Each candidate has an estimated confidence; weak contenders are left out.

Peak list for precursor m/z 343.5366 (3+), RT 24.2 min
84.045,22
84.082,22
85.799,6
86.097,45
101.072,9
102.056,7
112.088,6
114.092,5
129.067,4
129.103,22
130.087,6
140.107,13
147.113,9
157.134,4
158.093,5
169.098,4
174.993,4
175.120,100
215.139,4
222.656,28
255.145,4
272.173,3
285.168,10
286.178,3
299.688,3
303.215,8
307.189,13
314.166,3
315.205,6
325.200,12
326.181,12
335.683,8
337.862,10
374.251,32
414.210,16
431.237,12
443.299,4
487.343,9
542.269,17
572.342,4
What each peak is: 175.120 = y1, 303.215 = y2, 374.251 = y3, 285.168 = b2, 414.210 = b3, 542.269 = b4, 158.093 = y1-NH3, 299.688 = y5-NH3++, 337.862 = parent-NH3+++, 84.045 = E-H2O immonium, 84.082 = K-NH3 immonium, 86.097 = L/I immonium, 101.072 = Q immonium, 102.056 = E immonium, 112.088 = R-NH3 immonium
Possible sequences: {"RQEQIAKR": "99%"}
Modified residues: none; Calculated monoisotopic mass: 1027.5887 Da; Bond coverage: 6 of 7; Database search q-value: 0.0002; Order not shown by the fragments: R1-Q2

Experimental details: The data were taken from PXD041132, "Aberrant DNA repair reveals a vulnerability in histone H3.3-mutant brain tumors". This sample is of Homo sapiens origin. Sample conditions: strain: U2OS; material: cells (histone gel bands from total extract). Digestion protease: trypsin. The mass spectrometer used was Q Exactive HF, with HCD as the fragmentation method.